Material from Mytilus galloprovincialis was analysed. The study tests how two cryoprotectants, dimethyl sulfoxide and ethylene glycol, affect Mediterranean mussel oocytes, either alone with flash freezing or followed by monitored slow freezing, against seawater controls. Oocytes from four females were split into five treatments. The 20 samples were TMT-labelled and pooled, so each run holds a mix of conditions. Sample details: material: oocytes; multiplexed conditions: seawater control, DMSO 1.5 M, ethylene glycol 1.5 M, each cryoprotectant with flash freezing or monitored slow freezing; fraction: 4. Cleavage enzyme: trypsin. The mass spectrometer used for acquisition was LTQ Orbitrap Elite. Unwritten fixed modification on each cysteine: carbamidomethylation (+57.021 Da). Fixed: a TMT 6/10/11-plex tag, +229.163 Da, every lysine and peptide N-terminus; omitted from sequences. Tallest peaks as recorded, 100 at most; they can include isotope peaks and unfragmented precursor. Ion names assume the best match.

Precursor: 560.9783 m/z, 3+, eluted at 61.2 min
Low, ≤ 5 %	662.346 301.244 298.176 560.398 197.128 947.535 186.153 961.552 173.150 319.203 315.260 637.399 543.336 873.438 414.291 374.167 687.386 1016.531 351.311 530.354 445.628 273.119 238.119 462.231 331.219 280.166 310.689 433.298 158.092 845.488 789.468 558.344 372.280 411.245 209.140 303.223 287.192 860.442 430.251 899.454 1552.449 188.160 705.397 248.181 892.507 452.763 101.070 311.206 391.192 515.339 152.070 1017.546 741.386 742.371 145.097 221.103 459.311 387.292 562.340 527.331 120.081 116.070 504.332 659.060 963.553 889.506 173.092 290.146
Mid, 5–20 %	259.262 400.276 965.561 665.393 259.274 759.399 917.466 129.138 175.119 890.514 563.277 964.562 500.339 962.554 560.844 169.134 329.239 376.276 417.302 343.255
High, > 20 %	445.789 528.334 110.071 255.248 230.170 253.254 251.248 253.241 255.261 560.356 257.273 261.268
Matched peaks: y1 +R at 175.119 | y2 +D at 290.146 | y3 +T at 391.192 | y4 +A at 462.231 | y5 +T at 563.277 | y6 +V at 662.346 | y7 +P at 759.399 | y8 +T at 860.442 | y9 +G at 917.466 | y10 +V at 1016.531 | b1 +V at 329.239 | b2 +A at 400.276 | b3 +Q at 528.334 | b4 +H at 665.393 | b6 2+ +VG at 411.245 | y1-NH3 at 158.092 | y2-NH3 at 273.119 | y3-NH3 at 374.167 | y7-H2O at 741.386 | y7-NH3 at 742.371 | y9-H2O at 899.454 | b7-H2O 2+ at 452.763 | b12-H2O 2+ at 687.386 | a1 at 301.244 | a2 at 372.280 | a3 at 500.339 | a4 at 637.399 | TPV-H2O internal at 280.166 | TPV internal at 298.176 | imm Q at 101.070 | imm H at 110.071 | tag ion at 230.170 | reporter ion at 129.138
Candidate: VAQHVGTPVTATDR
Probability: 0.99
Precursor error: -1.6 ppm
Intensity explained: 36%
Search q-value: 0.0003